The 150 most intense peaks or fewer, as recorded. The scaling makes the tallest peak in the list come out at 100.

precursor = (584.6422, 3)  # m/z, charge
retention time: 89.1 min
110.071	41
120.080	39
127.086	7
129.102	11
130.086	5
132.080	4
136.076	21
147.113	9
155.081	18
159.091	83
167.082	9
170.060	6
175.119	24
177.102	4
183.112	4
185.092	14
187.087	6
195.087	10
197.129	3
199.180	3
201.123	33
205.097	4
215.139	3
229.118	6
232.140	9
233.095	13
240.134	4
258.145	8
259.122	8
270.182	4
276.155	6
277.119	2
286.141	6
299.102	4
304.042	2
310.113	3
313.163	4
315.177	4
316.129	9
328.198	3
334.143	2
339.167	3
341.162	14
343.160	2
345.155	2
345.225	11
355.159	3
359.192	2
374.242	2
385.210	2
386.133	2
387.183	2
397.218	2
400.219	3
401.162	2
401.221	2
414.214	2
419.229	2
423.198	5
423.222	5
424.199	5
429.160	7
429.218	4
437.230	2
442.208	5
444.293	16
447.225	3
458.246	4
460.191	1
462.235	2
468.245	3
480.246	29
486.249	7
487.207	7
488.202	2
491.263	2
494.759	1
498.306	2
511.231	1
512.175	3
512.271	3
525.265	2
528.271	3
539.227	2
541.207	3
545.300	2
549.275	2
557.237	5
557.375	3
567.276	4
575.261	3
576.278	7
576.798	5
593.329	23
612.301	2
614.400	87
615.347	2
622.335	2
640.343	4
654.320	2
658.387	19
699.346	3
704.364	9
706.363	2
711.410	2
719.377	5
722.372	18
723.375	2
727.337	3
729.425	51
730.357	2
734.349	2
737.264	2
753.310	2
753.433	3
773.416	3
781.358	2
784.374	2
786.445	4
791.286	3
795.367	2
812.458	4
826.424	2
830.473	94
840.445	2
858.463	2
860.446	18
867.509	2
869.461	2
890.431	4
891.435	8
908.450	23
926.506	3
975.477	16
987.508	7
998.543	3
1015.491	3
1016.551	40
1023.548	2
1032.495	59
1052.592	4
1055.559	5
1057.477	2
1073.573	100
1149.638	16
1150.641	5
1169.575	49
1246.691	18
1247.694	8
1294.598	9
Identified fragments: 147.113 y1+, 374.242 y3+, 640.343 y5+, 753.433 y6+, 1052.592 y8+, 1149.638 y9+, 1246.691 y10+, 229.118 b2+, 286.141 b3+, 343.160 b4+, 129.102 y1-H2O+, 130.086 y1-NH3+, 486.249 y4-NH3+, 622.335 y5-H2O+, 615.347 y10-NH3++, 201.123 a2+, 258.145 a3+, 110.071 imm. H, 136.076 imm. Y, 159.091 imm. W, 1150.641 y9+ isotope, 1247.694 y10+ isotope
Candidates:
  DLGGYPPWILHENLK (confidence 0.99)
Modified residues: none | Molecular formula: C83H122N20O22 | Calculated monoisotopic mass: 1750.9043 Da | Share of listed intensity explained: 20% | Cleavages seen: 10 of 14 | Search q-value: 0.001 | Neutral mass: 1750.905 Da | Residues the ladder does not order: D1-L2, W8-I9, H11-E12, N13-L14

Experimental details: Sample conditions: organism: Cuerna striata; material: spermatostyles (pooled from several males); extract: SDS-PAGE gel slice, in-gel tryptic digest; fraction: gel slice 3. Proteins were cut into peptides with trypsin. For these measurements the instrument was Orbitrap Fusion Lumos.